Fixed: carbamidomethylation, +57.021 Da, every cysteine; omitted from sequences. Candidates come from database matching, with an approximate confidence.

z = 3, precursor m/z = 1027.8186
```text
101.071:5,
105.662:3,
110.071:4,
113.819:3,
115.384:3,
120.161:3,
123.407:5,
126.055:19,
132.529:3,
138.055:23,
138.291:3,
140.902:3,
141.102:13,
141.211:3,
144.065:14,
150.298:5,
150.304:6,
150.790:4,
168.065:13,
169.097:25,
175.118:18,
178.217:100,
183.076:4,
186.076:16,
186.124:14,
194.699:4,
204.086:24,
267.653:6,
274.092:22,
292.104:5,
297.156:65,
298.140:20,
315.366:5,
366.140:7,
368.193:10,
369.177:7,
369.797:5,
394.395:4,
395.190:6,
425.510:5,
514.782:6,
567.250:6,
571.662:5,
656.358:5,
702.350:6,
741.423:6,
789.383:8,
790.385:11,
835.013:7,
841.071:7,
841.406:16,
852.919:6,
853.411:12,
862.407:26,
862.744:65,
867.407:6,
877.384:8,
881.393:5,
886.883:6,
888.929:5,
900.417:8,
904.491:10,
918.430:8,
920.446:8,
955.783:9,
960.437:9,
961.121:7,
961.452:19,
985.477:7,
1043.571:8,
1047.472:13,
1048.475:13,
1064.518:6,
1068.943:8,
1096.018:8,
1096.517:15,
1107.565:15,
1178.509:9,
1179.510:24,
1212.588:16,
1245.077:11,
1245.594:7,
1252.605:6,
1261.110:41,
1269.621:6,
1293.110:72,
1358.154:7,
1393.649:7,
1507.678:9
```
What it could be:
1. (ac)-SAPAQPPAEGTEGAAPGGGPPGPPPNM(ox)TSNRR [0.55]
2. other [0.45]
Matched peaks:
101.071: imm. Q
175.118: y1+
183.076: b2-H2O+
298.140: b3+
369.177: b4+
852.919: y17++
961.121: y30+++
961.452: y30+++ isotope
1096.018: y23++
1096.517: y23++ isotope
1261.110: y27-CH4SO++
1293.110: y27++

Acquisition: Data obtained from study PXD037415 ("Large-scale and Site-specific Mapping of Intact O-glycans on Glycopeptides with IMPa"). Species listed for the study: Homo sapiens and Mus musculus. Protease for the digest: trypsin. Mass spectrometer Orbitrap Fusion Lumos, fragmentation HCD.